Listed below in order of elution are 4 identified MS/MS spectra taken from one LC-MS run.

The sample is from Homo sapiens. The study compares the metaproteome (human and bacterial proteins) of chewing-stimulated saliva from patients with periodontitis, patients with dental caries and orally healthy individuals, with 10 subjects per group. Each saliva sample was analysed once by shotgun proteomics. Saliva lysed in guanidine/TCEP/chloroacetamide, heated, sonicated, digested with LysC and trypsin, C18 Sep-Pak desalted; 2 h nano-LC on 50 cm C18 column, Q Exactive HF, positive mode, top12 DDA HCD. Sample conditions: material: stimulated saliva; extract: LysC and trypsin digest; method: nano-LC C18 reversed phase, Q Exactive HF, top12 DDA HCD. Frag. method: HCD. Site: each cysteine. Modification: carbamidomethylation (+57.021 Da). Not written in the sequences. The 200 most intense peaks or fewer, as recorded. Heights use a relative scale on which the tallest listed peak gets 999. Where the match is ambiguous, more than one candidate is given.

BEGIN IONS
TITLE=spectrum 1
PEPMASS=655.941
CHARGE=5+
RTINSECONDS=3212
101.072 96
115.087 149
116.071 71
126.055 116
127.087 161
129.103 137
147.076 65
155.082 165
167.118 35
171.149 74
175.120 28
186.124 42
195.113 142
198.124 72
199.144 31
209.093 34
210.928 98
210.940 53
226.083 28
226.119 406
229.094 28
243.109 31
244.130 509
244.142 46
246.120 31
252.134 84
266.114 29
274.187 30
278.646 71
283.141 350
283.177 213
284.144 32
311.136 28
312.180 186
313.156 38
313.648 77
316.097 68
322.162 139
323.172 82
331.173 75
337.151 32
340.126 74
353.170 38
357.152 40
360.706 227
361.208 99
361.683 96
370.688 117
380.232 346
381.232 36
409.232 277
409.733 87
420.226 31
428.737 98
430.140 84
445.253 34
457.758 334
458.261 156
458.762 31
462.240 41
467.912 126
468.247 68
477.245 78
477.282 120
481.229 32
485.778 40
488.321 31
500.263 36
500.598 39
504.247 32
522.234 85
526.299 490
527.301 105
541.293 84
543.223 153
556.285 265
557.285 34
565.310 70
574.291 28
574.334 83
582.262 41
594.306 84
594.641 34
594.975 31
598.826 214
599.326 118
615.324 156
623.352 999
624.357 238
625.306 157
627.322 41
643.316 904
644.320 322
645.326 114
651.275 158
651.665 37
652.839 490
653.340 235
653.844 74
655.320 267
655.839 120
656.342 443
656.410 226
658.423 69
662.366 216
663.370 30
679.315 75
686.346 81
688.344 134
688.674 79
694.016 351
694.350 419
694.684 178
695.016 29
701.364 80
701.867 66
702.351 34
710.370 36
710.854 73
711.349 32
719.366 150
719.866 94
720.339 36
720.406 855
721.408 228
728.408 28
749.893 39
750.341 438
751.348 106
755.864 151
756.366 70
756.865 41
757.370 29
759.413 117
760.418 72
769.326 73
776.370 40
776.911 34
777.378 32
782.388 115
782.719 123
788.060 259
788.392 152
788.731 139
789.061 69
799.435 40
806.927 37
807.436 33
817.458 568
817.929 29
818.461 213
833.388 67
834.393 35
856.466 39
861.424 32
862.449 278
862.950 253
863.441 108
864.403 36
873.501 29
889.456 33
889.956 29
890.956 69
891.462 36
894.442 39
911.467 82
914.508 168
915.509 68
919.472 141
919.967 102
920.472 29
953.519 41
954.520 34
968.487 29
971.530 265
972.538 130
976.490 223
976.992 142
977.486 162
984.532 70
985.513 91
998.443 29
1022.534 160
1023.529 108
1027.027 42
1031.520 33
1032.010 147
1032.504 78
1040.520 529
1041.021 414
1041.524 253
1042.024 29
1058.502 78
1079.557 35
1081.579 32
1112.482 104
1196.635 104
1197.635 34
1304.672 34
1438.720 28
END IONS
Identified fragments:
m/z 147.076: y1
m/z 244.130: y2
m/z 526.299: y5
m/z 623.352: y6
m/z 312.180: y6++
m/z 720.406: y7
m/z 360.706: y7++
m/z 817.458: y8
m/z 409.232: y8++
m/z 914.508: y9
m/z 457.758: y9++
m/z 971.530: y10
m/z 1196.635: y12
m/z 598.826: y12++
m/z 889.456: y18++
m/z 244.142: b2
m/z 331.173: b3
m/z 556.285: b5
m/z 278.646: b5++
m/z 643.316: b6
m/z 322.162: b6++
m/z 370.688: b7++
m/z 894.442: b9
m/z 1022.534: b10
m/z 1304.672: b13
m/z 652.839: b13++
m/z 701.364: b14++
m/z 467.912: b14+++
m/z 749.893: b15++
m/z 500.263: b15+++
m/z 862.449: b17++
m/z 890.956: b18++
m/z 594.306: b18+++
m/z 919.472: b19++
m/z 976.490: b20++
m/z 1040.520: b21++
m/z 694.016: b21+++
m/z 788.060: b24+++
m/z 226.119: y2-H2O
m/z 625.306: b6-H2O
m/z 313.648: b6-NH3++
m/z 361.683: b7-H2O++
m/z 615.324: b12-H2O++
m/z 1031.520: b21-H2O++
m/z 1032.010: b21-NH3++
m/z 127.087: internal PG-CO
m/z 155.082: internal PG
m/z 167.118: internal PP-CO
m/z 186.124: internal GK
m/z 195.113: internal PP
m/z 229.094: internal GGN
m/z 243.109: internal NQ
m/z 252.134: internal PPG
m/z 283.141: internal PQG
m/z 283.177: internal PGK
m/z 323.172: internal PPQ
m/z 357.152: internal QGGN
m/z 380.232: internal PPGK
m/z 420.226: internal PPPQ
m/z 477.245: internal PQGPP
m/z 477.282: internal PPGKP
m/z 565.310: internal PGKPQG
m/z 574.334: internal PPPPGK
m/z 582.262: internal PQGGNQ
m/z 101.072: immonium Q
m/z 284.144: internal PQG isotope
m/z 361.208: y7++ isotope
m/z 381.232: internal PPGK isotope
m/z 409.733: y8++ isotope
m/z 458.261: y9++ isotope
m/z 458.762: y9++ 2nd isotope
m/z 468.247: b14+++ isotope
m/z 500.598: b15+++ isotope
m/z 527.301: y5 isotope
m/z 557.285: b5 isotope
m/z 594.641: b18+++ isotope
m/z 594.975: b18+++ 2nd isotope
m/z 599.326: y12++ isotope
m/z 624.357: y6 isotope
m/z 644.320: b6 isotope
m/z 645.326: b6 2nd isotope
m/z 653.340: b13++ isotope
m/z 653.844: b13++ 2nd isotope
m/z 694.350: b21+++ isotope
m/z 694.684: b21+++ 2nd isotope
m/z 695.016: b21+++ 3rd isotope
m/z 701.867: b14++ isotope
m/z 721.408: y7 isotope
m/z 788.392: b24+++ isotope
m/z 788.731: b24+++ 2nd isotope
m/z 789.061: b24+++ 3rd isotope
m/z 818.461: y8 isotope
m/z 862.950: b17++ isotope
m/z 889.956: y18++ isotope
m/z 891.462: b18++ isotope
m/z 915.509: y9 isotope
m/z 919.967: b19++ isotope
m/z 920.472: b19++ 2nd isotope
m/z 972.538: y10 isotope
m/z 976.992: b20++ isotope
m/z 977.486: b20++ 2nd isotope
m/z 1023.529: b10 isotope
m/z 1032.504: b21-NH3++ isotope
m/z 1041.021: b21++ isotope
m/z 1041.524: b21++ 2nd isotope
m/z 1042.024: b21++ 3rd isotope
m/z 1197.635: y12 isotope
Possible peptides:
#1 SRSPQSPPGKPQGPPPQGGNQPQGPPPPPGKPQ 99%
Species: Homo sapiens

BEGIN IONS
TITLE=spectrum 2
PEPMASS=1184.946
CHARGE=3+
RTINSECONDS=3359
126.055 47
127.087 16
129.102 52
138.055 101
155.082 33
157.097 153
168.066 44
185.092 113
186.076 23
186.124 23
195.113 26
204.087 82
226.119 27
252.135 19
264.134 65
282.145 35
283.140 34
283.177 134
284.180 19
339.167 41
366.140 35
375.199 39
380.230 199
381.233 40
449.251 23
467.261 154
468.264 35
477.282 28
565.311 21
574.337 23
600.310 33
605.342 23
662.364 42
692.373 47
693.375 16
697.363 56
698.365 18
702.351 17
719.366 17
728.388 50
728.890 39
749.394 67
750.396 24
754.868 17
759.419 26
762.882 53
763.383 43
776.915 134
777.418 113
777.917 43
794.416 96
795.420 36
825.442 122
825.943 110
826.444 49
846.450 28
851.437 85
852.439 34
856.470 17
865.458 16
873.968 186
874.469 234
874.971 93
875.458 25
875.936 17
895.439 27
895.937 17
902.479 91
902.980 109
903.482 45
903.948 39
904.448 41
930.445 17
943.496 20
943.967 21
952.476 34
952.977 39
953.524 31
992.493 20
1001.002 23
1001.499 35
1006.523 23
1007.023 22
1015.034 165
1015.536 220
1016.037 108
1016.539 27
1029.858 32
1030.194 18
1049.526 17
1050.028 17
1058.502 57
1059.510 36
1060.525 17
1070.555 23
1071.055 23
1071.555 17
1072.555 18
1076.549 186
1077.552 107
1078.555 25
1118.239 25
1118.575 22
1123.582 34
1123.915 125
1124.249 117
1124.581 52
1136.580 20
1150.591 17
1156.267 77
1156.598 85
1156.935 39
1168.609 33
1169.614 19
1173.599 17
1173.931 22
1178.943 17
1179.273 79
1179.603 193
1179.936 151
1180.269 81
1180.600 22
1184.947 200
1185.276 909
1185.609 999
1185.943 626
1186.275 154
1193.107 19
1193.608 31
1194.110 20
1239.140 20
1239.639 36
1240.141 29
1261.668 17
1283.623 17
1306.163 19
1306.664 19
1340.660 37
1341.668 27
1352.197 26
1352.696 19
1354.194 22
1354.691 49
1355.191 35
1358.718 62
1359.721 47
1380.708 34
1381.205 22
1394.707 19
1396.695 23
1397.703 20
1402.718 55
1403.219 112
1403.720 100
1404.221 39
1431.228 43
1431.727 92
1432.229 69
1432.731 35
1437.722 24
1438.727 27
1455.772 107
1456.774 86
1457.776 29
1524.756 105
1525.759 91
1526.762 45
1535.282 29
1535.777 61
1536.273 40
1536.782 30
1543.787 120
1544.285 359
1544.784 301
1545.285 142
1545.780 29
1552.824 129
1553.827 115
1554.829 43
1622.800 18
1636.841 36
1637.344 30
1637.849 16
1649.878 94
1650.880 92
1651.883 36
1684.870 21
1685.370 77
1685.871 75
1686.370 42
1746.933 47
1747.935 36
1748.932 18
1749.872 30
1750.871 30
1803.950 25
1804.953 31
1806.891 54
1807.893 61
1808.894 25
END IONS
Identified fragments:
m/z 375.199: y4
m/z 252.135: y5++
m/z 600.310: y6
m/z 697.363: y7
m/z 794.416: y8
m/z 851.437: y9
m/z 1076.549: y11
m/z 1261.668: y13
m/z 1358.718: y14
m/z 1455.772: y15
m/z 728.388: y15++
m/z 1552.824: y16
m/z 776.915: y16++
m/z 1649.878: y17
m/z 825.442: y17++
m/z 1746.933: y18
m/z 873.968: y18++
m/z 1803.950: y19
m/z 902.479: y19++
m/z 1015.034: y21++
m/z 1193.107: y25++
m/z 1354.194: y28++
m/z 1402.718: y29++
m/z 1431.228: y30++
m/z 1543.787: y32++
m/z 1684.870: y35++
m/z 1123.582: y35+++
m/z 185.092: b2
m/z 282.145: b3
m/z 339.167: b4
m/z 467.261: b5
m/z 692.373: b7
m/z 749.394: b8
m/z 846.450: b9
m/z 943.496: b10
m/z 1168.609: b12
m/z 1396.695: b15
m/z 1524.756: b16
m/z 762.882: b16++
m/z 1749.872: b18
m/z 1806.891: b19
m/z 903.948: b19++
m/z 952.476: b20++
m/z 1001.002: b21++
m/z 1049.526: b22++
m/z 1239.140: b26++
m/z 129.102: y1-H2O
m/z 865.458: y18-NH3++
m/z 1006.523: y21-NH3++
m/z 1070.555: y22-NH3++
m/z 1535.282: y32-NH3++
m/z 264.134: b3-H2O
m/z 449.251: b5-H2O
m/z 1150.591: b12-H2O
m/z 895.439: b19-NH3++
m/z 943.967: b20-NH3++
m/z 992.493: b21-NH3++
m/z 157.097: a2
m/z 1178.943: parent-H2O+++
m/z 1179.273: parent-NH3+++
m/z 1184.947: parent+++
m/z 127.087: internal PG-CO
m/z 155.082: internal PG
m/z 186.124: internal GK
m/z 195.113: internal PP
m/z 226.119: internal PQ
m/z 283.140: internal PQG
m/z 283.177: internal PGK
m/z 380.230: internal PPGK
m/z 477.282: internal PPGKP
m/z 565.311: internal PGKPQG
m/z 574.337: internal PPPPGK
m/z 605.342: internal PPGKPQ
m/z 284.180: internal PGK isotope
m/z 381.233: internal PPGK isotope
m/z 468.264: b5 isotope
m/z 693.375: b7 isotope
m/z 698.365: y7 isotope
m/z 728.890: y15++ isotope
m/z 750.396: b8 isotope
m/z 763.383: b16++ isotope
m/z 777.418: y16++ isotope
m/z 777.917: y16++ 2nd isotope
m/z 795.420: y8 isotope
m/z 825.943: y17++ isotope
m/z 826.444: y17++ 2nd isotope
m/z 852.439: y9 isotope
m/z 874.469: y18++ isotope
m/z 874.971: y18++ 2nd isotope
m/z 895.937: b19-NH3++ isotope
m/z 902.980: y19++ isotope
m/z 903.482: y19++ 2nd isotope
m/z 904.448: b19++ isotope
m/z 952.977: b20++ isotope
m/z 1001.499: b21++ isotope
m/z 1007.023: y21-NH3++ isotope
m/z 1015.536: y21++ isotope
m/z 1016.037: y21++ 2nd isotope
m/z 1016.539: y21++ 3rd isotope
m/z 1050.028: b22++ isotope
m/z 1071.055: y22-NH3++ isotope
m/z 1071.555: y22-NH3++ 2nd isotope
m/z 1077.552: y11 isotope
m/z 1078.555: y11 2nd isotope
m/z 1123.915: y35+++ isotope
m/z 1124.249: y35+++ 2nd isotope
m/z 1124.581: y35+++ 3rd isotope
m/z 1169.614: b12 isotope
m/z 1179.603: parent-NH3+++ isotope
m/z 1179.936: parent-NH3+++ 2nd isotope
m/z 1180.269: parent-NH3+++ 3rd isotope
m/z 1193.608: y25++ isotope
m/z 1194.110: y25++ 2nd isotope
m/z 1239.639: b26++ isotope
m/z 1240.141: b26++ 2nd isotope
m/z 1354.691: y28++ isotope
m/z 1355.191: y28++ 2nd isotope
m/z 1359.721: y14 isotope
m/z 1397.703: b15 isotope
m/z 1403.219: y29++ isotope
m/z 1403.720: y29++ 2nd isotope
m/z 1404.221: y29++ 3rd isotope
m/z 1431.727: y30++ isotope
m/z 1432.229: y30++ 2nd isotope
m/z 1432.731: y30++ 3rd isotope
m/z 1456.774: y15 isotope
m/z 1457.776: y15 2nd isotope
m/z 1525.759: b16 isotope
m/z 1526.762: b16 2nd isotope
m/z 1535.777: y32-NH3++ isotope
m/z 1536.273: y32-NH3++ 2nd isotope
m/z 1536.782: y32-NH3++ 3rd isotope
m/z 1544.285: y32++ isotope
m/z 1544.784: y32++ 2nd isotope
m/z 1545.285: y32++ 3rd isotope
m/z 1553.827: y16 isotope
m/z 1554.829: y16 2nd isotope
m/z 1650.880: y17 isotope
m/z 1651.883: y17 2nd isotope
m/z 1685.370: y35++ isotope
m/z 1685.871: y35++ 2nd isotope
m/z 1686.370: y35++ 3rd isotope
m/z 1747.935: y18 isotope
m/z 1748.932: y18 2nd isotope
m/z 1750.871: b18 isotope
m/z 1804.953: y19 isotope
m/z 1807.893: b19 isotope
m/z 1808.894: b19 2nd isotope
Possible peptides:
#1 SPPGKPQGPPPQGGNQPQGPPPPPGKPQGPPPQGGNK 99%

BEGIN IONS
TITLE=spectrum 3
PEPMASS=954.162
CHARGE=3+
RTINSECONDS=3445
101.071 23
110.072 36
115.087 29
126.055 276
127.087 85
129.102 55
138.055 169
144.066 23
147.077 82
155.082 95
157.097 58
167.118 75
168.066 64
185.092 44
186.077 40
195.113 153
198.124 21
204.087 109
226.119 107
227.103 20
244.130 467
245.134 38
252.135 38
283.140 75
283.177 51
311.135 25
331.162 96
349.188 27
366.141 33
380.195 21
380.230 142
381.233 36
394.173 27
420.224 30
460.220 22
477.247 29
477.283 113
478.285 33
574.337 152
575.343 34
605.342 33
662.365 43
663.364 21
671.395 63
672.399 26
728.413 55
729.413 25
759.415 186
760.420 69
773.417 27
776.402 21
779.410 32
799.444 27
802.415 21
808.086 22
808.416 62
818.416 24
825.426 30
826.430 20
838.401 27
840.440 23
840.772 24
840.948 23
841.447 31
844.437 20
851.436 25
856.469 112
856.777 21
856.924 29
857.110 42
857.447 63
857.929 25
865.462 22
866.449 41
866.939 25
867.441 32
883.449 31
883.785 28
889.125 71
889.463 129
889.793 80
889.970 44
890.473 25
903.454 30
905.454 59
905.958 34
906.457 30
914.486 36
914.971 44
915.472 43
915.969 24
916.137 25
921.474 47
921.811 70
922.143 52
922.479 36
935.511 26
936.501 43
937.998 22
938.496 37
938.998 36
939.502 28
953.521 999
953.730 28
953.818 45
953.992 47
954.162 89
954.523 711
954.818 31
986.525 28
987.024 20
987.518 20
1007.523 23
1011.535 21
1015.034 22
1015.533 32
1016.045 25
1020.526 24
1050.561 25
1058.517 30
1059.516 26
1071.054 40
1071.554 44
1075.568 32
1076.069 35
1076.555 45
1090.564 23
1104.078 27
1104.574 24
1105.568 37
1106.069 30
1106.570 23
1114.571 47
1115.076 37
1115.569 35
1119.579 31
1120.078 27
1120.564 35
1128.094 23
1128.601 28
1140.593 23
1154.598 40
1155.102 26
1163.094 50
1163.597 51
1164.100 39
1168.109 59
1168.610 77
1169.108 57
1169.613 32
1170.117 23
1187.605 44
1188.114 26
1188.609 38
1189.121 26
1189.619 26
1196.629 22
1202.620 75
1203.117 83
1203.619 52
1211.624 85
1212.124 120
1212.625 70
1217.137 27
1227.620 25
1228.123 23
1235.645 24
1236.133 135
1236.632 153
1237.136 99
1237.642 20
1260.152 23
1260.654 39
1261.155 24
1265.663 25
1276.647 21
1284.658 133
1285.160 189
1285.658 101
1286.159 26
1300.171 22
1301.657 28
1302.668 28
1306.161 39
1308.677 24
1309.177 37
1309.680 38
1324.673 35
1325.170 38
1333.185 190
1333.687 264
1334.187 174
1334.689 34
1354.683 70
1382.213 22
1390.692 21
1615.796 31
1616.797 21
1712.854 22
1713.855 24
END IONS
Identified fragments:
m/z 147.077: y1
m/z 244.130: y2
m/z 331.162: y3
m/z 838.401: y8
m/z 1276.647: y12
m/z 1390.692: y14
m/z 1615.796: y16
m/z 1712.854: y17
m/z 856.924: y17++
m/z 905.454: y18++
m/z 1187.605: y24++
m/z 1236.133: y25++
m/z 1284.658: y26++
m/z 856.777: y26+++
m/z 1333.185: y27++
m/z 889.125: y27+++
m/z 921.474: y28+++
m/z 195.113: b2
m/z 1011.535: b21++
m/z 1308.677: b27++
m/z 226.119: y2-H2O
m/z 227.103: y2-NH3
m/z 1227.620: y25-NH3++
m/z 1324.673: y27-NH3++
m/z 662.365: b14-H2O++
m/z 1300.171: b27-NH3++
m/z 167.118: a2
m/z 252.135: internal PPG
m/z 283.140: internal PQG
m/z 283.177: internal PGK
m/z 349.188: internal PPPG
m/z 380.195: internal PQGP
m/z 380.230: internal PPGK
m/z 420.224: internal PPPQ
m/z 477.247: internal PQGPP
m/z 477.283: internal PPPGK
m/z 574.337: internal PPPPGK
m/z 605.342: internal PPGKPQ
m/z 101.071: immonium Q
m/z 245.134: y2 isotope
m/z 381.233: internal PPGK isotope
m/z 478.285: internal PPPGK isotope
m/z 575.343: internal PPPPGK isotope
m/z 857.110: y26+++ isotope
m/z 857.447: y26+++ 2nd isotope
m/z 889.463: y27+++ isotope
m/z 889.793: y27+++ 2nd isotope
m/z 905.958: y18++ isotope
m/z 906.457: y18++ 2nd isotope
m/z 921.811: y28+++ isotope
m/z 922.143: y28+++ 2nd isotope
m/z 922.479: y28+++ 3rd isotope
m/z 1188.114: y24++ isotope
m/z 1188.609: y24++ 2nd isotope
m/z 1228.123: y25-NH3++ isotope
m/z 1236.632: y25++ isotope
m/z 1237.136: y25++ 2nd isotope
m/z 1237.642: y25++ 3rd isotope
m/z 1285.160: y26++ isotope
m/z 1285.658: y26++ 2nd isotope
m/z 1286.159: y26++ 3rd isotope
m/z 1309.177: b27++ isotope
m/z 1309.680: b27++ 2nd isotope
m/z 1325.170: y27-NH3++ isotope
m/z 1333.687: y27++ isotope
m/z 1334.187: y27++ 2nd isotope
m/z 1334.689: y27++ 3rd isotope
m/z 1616.797: y16 isotope
m/z 1713.855: y17 isotope
Possible peptides:
#1 PPPPPPGKPQGPPPQGGRPQGPPQGQSPQ with an M+1 precursor 90%
Species: Homo sapiens

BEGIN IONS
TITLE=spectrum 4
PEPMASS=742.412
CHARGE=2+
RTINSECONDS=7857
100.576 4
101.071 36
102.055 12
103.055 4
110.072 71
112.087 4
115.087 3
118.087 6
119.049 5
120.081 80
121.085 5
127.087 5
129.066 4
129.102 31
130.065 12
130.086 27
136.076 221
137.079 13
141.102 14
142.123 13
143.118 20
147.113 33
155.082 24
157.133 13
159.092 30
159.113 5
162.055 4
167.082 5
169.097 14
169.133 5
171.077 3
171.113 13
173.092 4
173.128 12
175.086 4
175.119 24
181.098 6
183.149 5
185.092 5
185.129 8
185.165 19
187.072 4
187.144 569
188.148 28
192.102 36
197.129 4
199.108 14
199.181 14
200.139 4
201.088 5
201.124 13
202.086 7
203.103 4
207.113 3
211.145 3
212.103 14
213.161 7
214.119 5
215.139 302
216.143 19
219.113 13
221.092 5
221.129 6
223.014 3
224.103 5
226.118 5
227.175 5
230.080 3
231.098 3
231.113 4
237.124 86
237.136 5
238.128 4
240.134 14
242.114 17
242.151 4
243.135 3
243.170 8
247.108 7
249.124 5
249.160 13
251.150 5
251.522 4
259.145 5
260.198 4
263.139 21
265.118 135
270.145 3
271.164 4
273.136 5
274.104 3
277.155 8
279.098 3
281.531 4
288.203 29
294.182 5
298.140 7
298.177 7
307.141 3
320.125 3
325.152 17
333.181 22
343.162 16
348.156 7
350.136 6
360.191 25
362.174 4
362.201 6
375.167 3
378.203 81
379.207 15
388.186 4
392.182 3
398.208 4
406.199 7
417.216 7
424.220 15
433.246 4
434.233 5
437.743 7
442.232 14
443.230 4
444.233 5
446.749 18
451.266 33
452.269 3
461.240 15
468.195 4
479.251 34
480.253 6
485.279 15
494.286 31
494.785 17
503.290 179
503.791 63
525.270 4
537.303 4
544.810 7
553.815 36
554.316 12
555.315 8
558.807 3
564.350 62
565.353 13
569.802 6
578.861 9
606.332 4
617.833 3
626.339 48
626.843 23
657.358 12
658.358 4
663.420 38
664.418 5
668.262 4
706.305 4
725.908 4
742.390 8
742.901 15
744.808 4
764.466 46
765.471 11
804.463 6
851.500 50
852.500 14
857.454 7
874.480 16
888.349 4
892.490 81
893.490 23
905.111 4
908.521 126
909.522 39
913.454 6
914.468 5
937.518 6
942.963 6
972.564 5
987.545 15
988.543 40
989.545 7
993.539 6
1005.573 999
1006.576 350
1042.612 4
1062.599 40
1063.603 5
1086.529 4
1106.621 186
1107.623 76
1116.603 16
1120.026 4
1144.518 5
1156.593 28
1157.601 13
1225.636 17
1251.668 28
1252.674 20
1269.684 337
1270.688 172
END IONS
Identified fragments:
m/z 288.203: y2
m/z 451.266: y3
m/z 564.350: y4
m/z 663.420: y5
m/z 764.466: y6
m/z 851.500: y7
m/z 908.521: y8
m/z 1005.573: y9
m/z 503.290: y9++
m/z 1106.621: y10
m/z 553.815: y10++
m/z 1269.684: y11
m/z 215.139: b2
m/z 378.203: b3
m/z 479.251: b4
m/z 988.543: y9-NH3
m/z 494.286: y9-H2O++
m/z 544.810: y10-H2O++
m/z 1251.668: y11-H2O
m/z 626.339: y11-H2O++
m/z 197.129: b2-H2O
m/z 360.191: b3-H2O
m/z 461.240: b4-H2O
m/z 187.144: a2
m/z 127.087: internal PG-CO
m/z 155.082: internal PG
m/z 171.113: internal TP-CO
m/z 173.128: internal TV-CO
m/z 181.098: internal TP-H2O
m/z 185.165: internal VL-CO
m/z 199.108: internal TP
m/z 201.124: internal TV
m/z 213.161: internal VL
m/z 224.103: internal PGS-H2O
m/z 237.124: internal YT-CO
m/z 242.114: internal PGS
m/z 247.108: internal YT-H2O
m/z 249.160: internal IY-CO
m/z 265.118: internal YT
m/z 277.155: internal IY
m/z 343.162: internal TPGS
m/z 362.174: internal YTP
m/z 442.232: internal PGSTV
m/z 555.315: internal PGSTVL
m/z 112.087: immonium R-NH3
m/z 136.076: immonium Y
m/z 137.079: immonium Y isotope
m/z 188.148: a2 isotope
m/z 216.143: b2 isotope
m/z 238.128: internal YT-CO isotope
m/z 379.207: b3 isotope
m/z 452.269: y3 isotope
m/z 480.253: b4 isotope
m/z 494.785: y9-H2O++ isotope
m/z 503.791: y9++ isotope
m/z 554.316: y10++ isotope
m/z 565.353: y4 isotope
m/z 626.843: y11-H2O++ isotope
m/z 664.418: y5 isotope
m/z 765.471: y6 isotope
m/z 852.500: y7 isotope
m/z 909.522: y8 isotope
m/z 989.545: y9-NH3 isotope
m/z 1006.576: y9 isotope
m/z 1107.623: y10 isotope
m/z 1252.674: y11-H2O isotope
m/z 1270.688: y11 isotope
Possible peptides:
#1 TIYTPGSTVLYRI 99%
Species: Homo sapiens